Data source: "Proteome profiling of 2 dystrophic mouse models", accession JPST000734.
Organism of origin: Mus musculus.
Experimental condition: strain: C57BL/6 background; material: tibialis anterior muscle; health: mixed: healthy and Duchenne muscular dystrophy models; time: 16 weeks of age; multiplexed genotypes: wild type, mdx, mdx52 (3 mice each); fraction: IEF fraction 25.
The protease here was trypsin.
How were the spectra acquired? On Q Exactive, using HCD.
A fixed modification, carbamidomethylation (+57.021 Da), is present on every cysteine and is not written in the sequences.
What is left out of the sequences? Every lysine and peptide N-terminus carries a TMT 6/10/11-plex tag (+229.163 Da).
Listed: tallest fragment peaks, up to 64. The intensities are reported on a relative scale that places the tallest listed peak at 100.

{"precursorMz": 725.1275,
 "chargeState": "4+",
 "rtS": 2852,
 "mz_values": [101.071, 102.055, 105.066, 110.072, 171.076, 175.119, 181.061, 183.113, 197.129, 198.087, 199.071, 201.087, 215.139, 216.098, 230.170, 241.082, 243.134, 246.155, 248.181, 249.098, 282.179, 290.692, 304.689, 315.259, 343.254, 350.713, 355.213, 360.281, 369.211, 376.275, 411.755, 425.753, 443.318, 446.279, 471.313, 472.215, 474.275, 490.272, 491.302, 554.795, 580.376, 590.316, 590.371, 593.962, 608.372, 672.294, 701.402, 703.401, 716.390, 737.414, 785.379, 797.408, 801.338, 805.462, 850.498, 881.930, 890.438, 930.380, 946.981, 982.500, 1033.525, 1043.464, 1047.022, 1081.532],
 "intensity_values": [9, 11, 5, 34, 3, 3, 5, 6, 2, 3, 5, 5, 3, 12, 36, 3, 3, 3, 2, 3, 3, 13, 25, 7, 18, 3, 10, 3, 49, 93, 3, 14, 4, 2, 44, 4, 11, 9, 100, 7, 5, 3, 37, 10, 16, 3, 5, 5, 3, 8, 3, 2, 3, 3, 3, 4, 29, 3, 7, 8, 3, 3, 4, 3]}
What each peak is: y2 (491.30) | y1 (376.28) | b4^2 (369.21) | b2 (471.31) | y3 (590.37) | intact tag (230.17) | immonium H (110.07) | b13^2 (890.44) | b3^2 (304.69) | b1 (343.25) | b3 (608.37) | b5^2 (425.75) | int. SQ (216.10) | immonium E (102.06) | y2-NH3 (474.28) | b13^3 (593.96) | b6^2 (490.27) | immonium Q (101.07) | b4 (737.41) | b15^2 (982.50) | b7^2 (554.80) | a1 (315.26) | b14^2 (946.98) | int. EA (201.09) | a3 (580.38) | y4-NH3 (701.40) | b16^2 (1047.02) | b13-NH3^2 (881.93) | a2 (443.32) | int. ERAD (472.22) | b8^2 (590.32) | y2^2 (246.16) | b17-H2O^2 (1081.53) | int. EL-CO (215.14) | int. SQ-H2O (198.09) | b5 (850.50) | y5 (805.46) | int. EL (243.13) | b11^2 (797.41)
Peptide: IQHELEEAEERADIAESQVN[+0.9840]K [50%]; LQHELEEAEERADIAESQVN[+0.9840]K [50%]
The sequence fits with Ile and with Leu.